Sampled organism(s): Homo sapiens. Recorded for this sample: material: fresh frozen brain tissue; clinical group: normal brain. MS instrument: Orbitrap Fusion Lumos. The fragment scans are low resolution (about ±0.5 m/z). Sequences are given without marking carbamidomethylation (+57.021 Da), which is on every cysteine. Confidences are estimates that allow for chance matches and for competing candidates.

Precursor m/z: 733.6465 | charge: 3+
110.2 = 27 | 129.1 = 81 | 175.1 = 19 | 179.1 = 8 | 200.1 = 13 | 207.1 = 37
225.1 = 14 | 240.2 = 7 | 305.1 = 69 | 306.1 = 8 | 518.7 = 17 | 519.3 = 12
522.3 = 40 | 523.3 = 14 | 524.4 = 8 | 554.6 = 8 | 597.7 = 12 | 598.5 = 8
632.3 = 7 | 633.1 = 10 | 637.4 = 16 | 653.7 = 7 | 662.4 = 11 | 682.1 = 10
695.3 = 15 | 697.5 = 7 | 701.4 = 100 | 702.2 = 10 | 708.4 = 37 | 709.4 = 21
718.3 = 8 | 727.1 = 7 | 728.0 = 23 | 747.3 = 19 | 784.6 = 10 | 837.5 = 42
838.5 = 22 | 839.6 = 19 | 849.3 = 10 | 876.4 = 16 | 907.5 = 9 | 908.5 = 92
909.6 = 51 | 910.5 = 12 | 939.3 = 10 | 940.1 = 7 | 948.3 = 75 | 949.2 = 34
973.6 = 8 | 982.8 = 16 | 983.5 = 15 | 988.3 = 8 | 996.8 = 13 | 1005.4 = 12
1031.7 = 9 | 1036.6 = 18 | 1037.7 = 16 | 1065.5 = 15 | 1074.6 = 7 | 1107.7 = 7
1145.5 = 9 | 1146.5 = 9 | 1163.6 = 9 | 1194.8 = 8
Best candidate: HS(ph)PTEDEESAKAEADAYIR (prob. 0.90); or HSPT(ph)EDEESAKAEADAYIR (prob. 0.10)
Too few site-determining ions to place the modification firmly.
Mods: phosphorylation on S2
Chemical formula: C88H136N25O39P
Precursor mass error: +0.5 ppm
Bond coverage: 15 of 18
Neutral mass: 2197.918 Da
Peaks accounted for (top candidate): 175.1 y1, 207.1 b2-H3PO4, 305.1 b2, 518.7 y9++, 522.3 y4, 523.3 y4 isotope, 554.6 y10++, 597.7 y11++ or b11-H3PO4++, 632.3 b5, 637.4 y5, 662.4 y12++, 682.1 b12++, 697.5 b13-H3PO4++, 701.4 prec-H3PO4+++, 708.4 y6, 709.4 y6 isotope, 727.1 y13++, 728.0 prec-H2O+++, 747.3 b6, 784.6 y14++, 837.5 y7, 838.5 y7 isotope, 849.3 y15++, 876.4 b7, 907.5 b17-H3PO4++ or b8-H3PO4, 908.5 y8, 909.6 y8 isotope, 948.3 y17++, 982.8 y18-H3PO4++, 1005.4 b8, 1031.7 y18++, 1036.6 y9, 1065.5 b10-H3PO4, 1107.7 y10